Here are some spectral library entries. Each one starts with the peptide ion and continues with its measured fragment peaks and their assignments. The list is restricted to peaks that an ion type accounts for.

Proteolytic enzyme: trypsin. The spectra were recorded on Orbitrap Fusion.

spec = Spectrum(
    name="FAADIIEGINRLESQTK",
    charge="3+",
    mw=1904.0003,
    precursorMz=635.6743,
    peaks=[(843.95, 999, "y15++"), (694.38, 495, "y12++"), (808.44, 435, "y14++"), (191.12, 432, "a2+"), (879.47, 356, "y16++"), (219.11, 346, "b2+"), (637.84, 274, "y11++"), (750.92, 266, "y13++"), (573.32, 184, "y10++"), (405.18, 133, "b4+"), (463.25, 101, "y4+"), (1274.66, 90, "y11+"), (201.12, 83, "int DI-CO"), (248.16, 81, "y2+"), (1145.62, 73, "y10+"), (834.95, 65, "y15-H2O++"), (300.15, 62, "int ADI"), (592.30, 58, "y5+"), (290.15, 56, "b3+"), (975.52, 52, "y8+"), (243.13, 52, "int IE"), (229.12, 46, "int DI"), (490.26, 43, "a5+"), (705.39, 39, "y6+"), (629.33, 38, "y11-NH3++"), (215.14, 37, "int IE-CO"), (258.11, 36, "int AAD"), (518.26, 34, "b5+"), (187.07, 27, "int AD")]
)
Certainty: 0.99

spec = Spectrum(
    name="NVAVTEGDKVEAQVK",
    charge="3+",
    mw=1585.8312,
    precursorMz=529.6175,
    peaks=[(687.37, 999, "y13++"), (186.12, 681, "a2+"), (602.31, 394, "y11++"), (651.85, 245, "y12++"), (214.12, 173, "b2+"), (173.13, 158, "int VT-CO"), (147.11, 98, "y1+"), (246.18, 88, "y2+"), (973.53, 85, "y9+"), (551.79, 82, "y10++"), (1203.61, 76, "y11+"), (201.12, 75, "int VT"), (574.32, 70, "y5+"), (285.16, 63, "b3+"), (143.12, 61, "int VA-CO"), (673.39, 58, "y6+"), (487.27, 53, "y9++"), (678.36, 52, "y13-H2O++"), (736.90, 49, "y14++"), (445.28, 49, "y4+"), (1102.57, 47, "y10+"), (171.11, 40, "int VA")]
)
Certainty: 0.99

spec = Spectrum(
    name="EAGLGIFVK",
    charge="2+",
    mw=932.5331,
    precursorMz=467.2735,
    peaks=[(563.35, 999, "y5+"), (143.12, 369, "int GL-CO"), (393.25, 358, "y3+"), (733.46, 280, "y7+"), (147.11, 267, "y1+"), (410.20, 240, "b5-H2O+"), (318.18, 227, "int GIF"), (173.09, 219, "a2+"), (246.18, 211, "y2+"), (183.08, 209, "b2-H2O+"), (129.10, 197, "y1-H2O+"), (120.08, 177, "Imm-F"), (171.11, 128, "int GL"), (130.09, 116, "y1-NH3+"), (353.18, 100, "b4-H2O+"), (506.33, 80, "y4+"), (523.28, 69, "b6-H2O+"), (102.05, 66, "a1+"), (201.09, 55, "b2+"), (417.25, 46, "int GIFV"), (676.44, 44, "y6+"), (258.11, 39, "b3+"), (233.16, 38, "int IF-CO"), (261.16, 30, "int IF"), (338.72, 27, "y6++"), (240.10, 26, "b3-H2O+"), (228.13, 22, "int GLG")]
)
Certainty: 0.99

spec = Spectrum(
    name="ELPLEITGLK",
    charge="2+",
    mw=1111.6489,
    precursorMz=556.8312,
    peaks=[(435.77, 999, "y8++"), (870.53, 379, "y8+"), (215.14, 336, "a2+"), (660.39, 245, "y6+"), (773.47, 145, "y7+"), (183.15, 114, "int LP-CO"), (531.35, 75, "y5+"), (340.19, 74, "b3+"), (418.27, 70, "y4+"), (211.14, 69, "int LP"), (243.13, 61, "b2+"), (147.11, 40, "y1+"), (225.12, 35, "b2-H2O+"), (322.18, 33, "b3-H2O+"), (129.10, 30, "y1-H2O+"), (611.34, 20, "int PLEITG"), (453.27, 20, "b4+"), (317.22, 19, "y3+"), (642.38, 18, "y6-H2O+"), (426.76, 15, "y8-H2O++"), (130.09, 13, "y1-NH3+"), (564.30, 10, "b5-H2O+")]
)
Certainty: 0.99